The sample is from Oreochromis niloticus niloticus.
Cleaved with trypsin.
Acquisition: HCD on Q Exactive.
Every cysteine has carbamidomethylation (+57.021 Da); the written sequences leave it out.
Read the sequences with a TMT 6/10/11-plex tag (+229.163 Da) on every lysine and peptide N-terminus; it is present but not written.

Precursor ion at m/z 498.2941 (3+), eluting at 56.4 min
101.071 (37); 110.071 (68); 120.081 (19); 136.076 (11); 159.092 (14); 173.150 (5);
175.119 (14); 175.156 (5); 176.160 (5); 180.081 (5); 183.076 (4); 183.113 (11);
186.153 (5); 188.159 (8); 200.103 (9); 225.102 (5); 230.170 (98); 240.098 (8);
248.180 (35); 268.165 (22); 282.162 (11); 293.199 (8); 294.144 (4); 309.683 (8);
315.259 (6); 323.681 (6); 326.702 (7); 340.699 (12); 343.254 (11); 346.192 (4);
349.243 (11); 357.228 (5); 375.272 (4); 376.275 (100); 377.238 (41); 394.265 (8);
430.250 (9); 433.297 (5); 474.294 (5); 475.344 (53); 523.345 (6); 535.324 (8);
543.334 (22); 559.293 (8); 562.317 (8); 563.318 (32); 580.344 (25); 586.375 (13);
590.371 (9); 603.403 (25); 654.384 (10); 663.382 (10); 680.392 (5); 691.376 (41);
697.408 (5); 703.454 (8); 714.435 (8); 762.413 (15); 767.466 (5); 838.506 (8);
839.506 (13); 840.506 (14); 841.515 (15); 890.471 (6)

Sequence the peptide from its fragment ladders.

The 3+ precursor ion, m/z 498.2941, has neutral mass 1491.860 Da.

y series, reading in from the C-terminus, initial value water plus a proton (19.018):
y1 376.275: +357.257 = K(+229.16)
y2 475.344: +99.069 = V
y3 603.403: +128.059 = Q
From the last y ion up to MH+: 889.46 = a gap that this step does not resolve

b series, N-terminal end first, starting from the mass of a proton (1.007):
b1 377.238: +376.231 = F with the terminal +229.16
b2 563.318: +186.080 = W
b3 691.376: +128.058 = Q
b4 762.413: +71.037 = A
b5 890.471: +128.058 = Q
Remaining mass between the last b ion and MH+ - H2O: 584.39 = a gap that this step does not resolve

The sequence assigned to this spectrum is FWQAQQVK, and its computed mass is 1491.860 Da.

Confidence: confident, 99%
Fragment ions:
376.275	y1
475.344	y2
603.403	y3
377.238	b1
563.318	b2
691.376	b3
762.413	b4
890.471	b5
586.375	y3-NH3
714.435	y4-NH3
349.243	a1
535.324	a2
663.382	a3
101.071	imm Q
120.081	imm F
159.092	imm W
230.170	whole tag